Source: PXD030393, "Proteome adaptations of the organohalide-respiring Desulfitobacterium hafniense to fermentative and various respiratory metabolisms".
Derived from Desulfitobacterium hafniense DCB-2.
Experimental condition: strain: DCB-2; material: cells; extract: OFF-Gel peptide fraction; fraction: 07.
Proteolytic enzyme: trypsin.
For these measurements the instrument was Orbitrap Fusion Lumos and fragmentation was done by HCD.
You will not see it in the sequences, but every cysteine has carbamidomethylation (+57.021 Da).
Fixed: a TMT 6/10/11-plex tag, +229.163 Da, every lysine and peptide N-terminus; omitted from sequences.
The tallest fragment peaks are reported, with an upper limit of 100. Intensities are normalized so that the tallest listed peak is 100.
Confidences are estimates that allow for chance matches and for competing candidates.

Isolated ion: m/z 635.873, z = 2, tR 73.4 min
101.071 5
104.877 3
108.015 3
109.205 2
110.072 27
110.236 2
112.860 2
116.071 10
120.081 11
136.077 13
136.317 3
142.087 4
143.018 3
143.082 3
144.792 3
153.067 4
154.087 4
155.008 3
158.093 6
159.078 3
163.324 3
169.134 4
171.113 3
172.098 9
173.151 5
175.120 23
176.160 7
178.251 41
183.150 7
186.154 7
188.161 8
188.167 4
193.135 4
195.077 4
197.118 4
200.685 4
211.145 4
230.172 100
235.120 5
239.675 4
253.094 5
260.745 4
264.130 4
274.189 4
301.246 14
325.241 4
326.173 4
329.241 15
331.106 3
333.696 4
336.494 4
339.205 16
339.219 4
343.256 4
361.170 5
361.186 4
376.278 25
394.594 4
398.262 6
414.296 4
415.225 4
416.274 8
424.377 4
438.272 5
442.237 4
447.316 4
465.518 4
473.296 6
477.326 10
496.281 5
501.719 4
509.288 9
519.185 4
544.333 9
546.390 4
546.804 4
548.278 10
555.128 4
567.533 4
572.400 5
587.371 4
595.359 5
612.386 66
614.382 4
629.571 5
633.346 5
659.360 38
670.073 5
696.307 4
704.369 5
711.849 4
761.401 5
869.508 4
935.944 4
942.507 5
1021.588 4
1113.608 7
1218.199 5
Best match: VSGADPLQVR
Match probability: 0.99
Modified residues: only the fixed ones
Monoisotopic mass: 1269.7244 Da
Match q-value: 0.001
From protein: Acriflavin resistance protein (Dhaf_3232, B8G1J8)
Residues: 668-677
Protein's organism: Desulfitobacterium hafniense
Measured neutral mass: 1269.731 Da
Order taken from the database: P6-Q8
Matched peaks: 101.071 -> imm Q, 158.093 -> y1-NH3+, 175.120 -> y1+, 230.172 -> intact tag, 274.189 -> y2+, 301.246 -> a1+, 326.173 -> internal-DPL, 329.241 -> b1+, 339.205 -> internal-PLQ, 398.262 -> b2-H2O+, 416.274 -> b2+, 438.272 -> internal-PLQV, 473.296 -> b3+, 544.333 -> b4+, 595.359 -> y5-NH3+, 612.386 -> y5+, 659.360 -> b5+, 942.507 -> y9+